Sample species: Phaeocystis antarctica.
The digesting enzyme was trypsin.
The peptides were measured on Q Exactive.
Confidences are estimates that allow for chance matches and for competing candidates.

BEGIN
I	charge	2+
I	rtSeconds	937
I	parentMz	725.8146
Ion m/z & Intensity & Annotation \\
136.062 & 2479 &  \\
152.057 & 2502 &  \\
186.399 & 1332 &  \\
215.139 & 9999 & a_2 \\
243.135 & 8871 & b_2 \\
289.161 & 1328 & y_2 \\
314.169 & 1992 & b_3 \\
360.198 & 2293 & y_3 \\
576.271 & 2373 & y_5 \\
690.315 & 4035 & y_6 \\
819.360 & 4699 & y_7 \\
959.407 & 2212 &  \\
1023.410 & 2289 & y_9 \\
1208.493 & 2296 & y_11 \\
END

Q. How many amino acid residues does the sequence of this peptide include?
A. Residue count: 13.

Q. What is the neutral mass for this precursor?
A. In daltons, 1449.615, from (m/z − 1.00728) × 2.

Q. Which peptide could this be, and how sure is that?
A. LEANGM[Oxidation]ENSEANR
Estimated confidence: 99%

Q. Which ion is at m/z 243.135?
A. m/z 243.135 represents b_2, namely the first 2 residues (LE), charge 1+.

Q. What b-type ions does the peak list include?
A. b2 and b3.

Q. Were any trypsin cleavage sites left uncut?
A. Missed sites: 0.